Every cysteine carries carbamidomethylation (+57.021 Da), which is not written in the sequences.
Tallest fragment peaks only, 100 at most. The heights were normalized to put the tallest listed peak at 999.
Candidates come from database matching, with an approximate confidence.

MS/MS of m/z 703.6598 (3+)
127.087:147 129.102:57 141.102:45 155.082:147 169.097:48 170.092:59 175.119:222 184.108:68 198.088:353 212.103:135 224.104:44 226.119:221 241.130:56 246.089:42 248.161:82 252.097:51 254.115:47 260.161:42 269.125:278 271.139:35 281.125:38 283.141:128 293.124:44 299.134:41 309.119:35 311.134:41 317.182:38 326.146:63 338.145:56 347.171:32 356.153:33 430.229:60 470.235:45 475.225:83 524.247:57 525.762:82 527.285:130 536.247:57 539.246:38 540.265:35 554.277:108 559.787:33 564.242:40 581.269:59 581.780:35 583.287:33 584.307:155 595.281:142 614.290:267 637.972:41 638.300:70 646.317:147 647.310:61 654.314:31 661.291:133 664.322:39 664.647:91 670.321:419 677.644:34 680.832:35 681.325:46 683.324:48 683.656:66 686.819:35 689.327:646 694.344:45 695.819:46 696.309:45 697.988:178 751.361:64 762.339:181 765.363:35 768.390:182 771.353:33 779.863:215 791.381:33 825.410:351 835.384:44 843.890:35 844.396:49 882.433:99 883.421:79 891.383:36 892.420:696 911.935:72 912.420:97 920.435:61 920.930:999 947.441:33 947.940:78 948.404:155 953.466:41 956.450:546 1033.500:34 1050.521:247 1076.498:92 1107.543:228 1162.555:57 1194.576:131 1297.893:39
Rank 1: (+43.01)-GPAGPQGPRGDKGETGEQGDR - 45%; or anything else - 55%
Peak assignments: GP-28 internal 127.087, PA-28 internal 141.102, GP internal 155.082, PA internal 169.097, a2 170.092, y1 175.119, b2 198.088, PQ internal 226.119, a3 241.130, b3 269.125, GPQ internal 283.141, b4 326.146, y3 347.171, y4 475.225, y18(3+) 614.290, y19(3+) 637.972, y6 661.291, y20(3+) 670.321, precursor-17(3+) 697.988, y14(2+) 751.361, y7 762.339, y15-17(2+) 771.353, y15(2+) 779.863, y16-17(2+) 835.384, y16(2+) 843.890, y16(2+) isotope 844.396, y17-18(2+) 883.421, y8 891.383, y17(2+) 892.420, y18-18(2+) 911.935, y18-17(2+) 912.420, y18(2+) 920.930, y19-18(2+) 947.441, y19-17(2+) 947.940, y9 948.404, y19(2+) 956.450, y10 1076.498

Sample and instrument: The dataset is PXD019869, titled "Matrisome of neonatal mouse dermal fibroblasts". Sample source (organism): Mus musculus. The study compares the protein composition of extracellular matrices deposited in vitro by neonatal mouse dermal fibroblasts from wild-type, Spag17 heterozygous and Spag17 knockout mice. Cell-derived matrices were decellularized and analysed by label-free LC-MS/MS proteomics. The protein sample was treated with trypsin for digestion. The data come from LTQ Orbitrap Velos.